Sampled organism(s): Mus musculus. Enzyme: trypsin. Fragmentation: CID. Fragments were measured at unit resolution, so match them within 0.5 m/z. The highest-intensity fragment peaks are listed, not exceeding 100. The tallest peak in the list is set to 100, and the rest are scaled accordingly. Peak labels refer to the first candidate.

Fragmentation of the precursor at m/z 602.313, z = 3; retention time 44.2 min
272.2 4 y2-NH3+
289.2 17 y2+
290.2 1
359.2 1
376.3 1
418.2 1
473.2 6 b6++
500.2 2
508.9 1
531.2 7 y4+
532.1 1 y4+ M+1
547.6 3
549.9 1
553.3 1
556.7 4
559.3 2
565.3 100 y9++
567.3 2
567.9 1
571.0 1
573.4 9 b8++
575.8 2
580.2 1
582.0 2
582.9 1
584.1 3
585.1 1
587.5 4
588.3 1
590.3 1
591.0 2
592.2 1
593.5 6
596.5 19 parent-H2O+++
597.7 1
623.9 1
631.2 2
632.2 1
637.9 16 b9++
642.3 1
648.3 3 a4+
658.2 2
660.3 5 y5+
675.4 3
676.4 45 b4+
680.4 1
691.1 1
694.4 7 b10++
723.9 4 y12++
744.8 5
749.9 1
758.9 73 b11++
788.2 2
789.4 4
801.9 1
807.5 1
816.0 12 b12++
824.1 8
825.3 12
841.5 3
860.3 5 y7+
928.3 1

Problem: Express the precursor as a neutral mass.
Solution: 1803.917 Da [(m/z − 1.00728) × 3].

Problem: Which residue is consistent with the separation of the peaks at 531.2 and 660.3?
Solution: The distance between the peaks is 129.1, which fits the residue mass of glutamate (E), 129.0.

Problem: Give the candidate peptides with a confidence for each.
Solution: [+229.1629]-ESTELRAEEIENR
Confidence in the match: 0.99